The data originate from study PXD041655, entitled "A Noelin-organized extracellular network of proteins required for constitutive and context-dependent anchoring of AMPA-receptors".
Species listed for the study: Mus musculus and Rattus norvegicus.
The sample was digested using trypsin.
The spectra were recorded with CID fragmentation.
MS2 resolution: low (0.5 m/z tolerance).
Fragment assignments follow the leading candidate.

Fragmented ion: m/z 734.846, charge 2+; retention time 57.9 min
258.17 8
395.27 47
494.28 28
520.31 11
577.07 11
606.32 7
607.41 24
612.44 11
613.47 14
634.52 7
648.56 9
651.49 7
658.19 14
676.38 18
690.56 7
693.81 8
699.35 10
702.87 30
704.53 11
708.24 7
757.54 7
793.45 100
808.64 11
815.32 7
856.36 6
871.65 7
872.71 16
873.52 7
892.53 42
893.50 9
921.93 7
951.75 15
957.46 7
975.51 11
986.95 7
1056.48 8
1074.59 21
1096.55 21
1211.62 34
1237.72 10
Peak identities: 395.27 y3 | 494.28 y4 | 607.41 y5 | 793.45 y7 | 892.53 y8 | 520.31 y9 2+ | 1096.55 y10 | 1211.62 y11 | 606.32 y11 2+ | 699.35 y12 2+ | 258.17 b2 | 676.38 b6 | 975.51 b9 | 1074.59 b10 | 1237.72 b11 | 690.56 y12-H2O 2+ | 957.46 b9-H2O | 1056.48 b10-H2O | 893.50 y8 M+1
Sequence: AWN(+0.98)GM(+15.99)VGELVYGR (prob. 99%)
Mods: deamidation on N3 and oxidation on M5
Calculated monoisotopic mass: 1467.6817 Da
Bonds covered: 10 of 12
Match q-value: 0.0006
Order taken from the database: G7-E8, G12-R13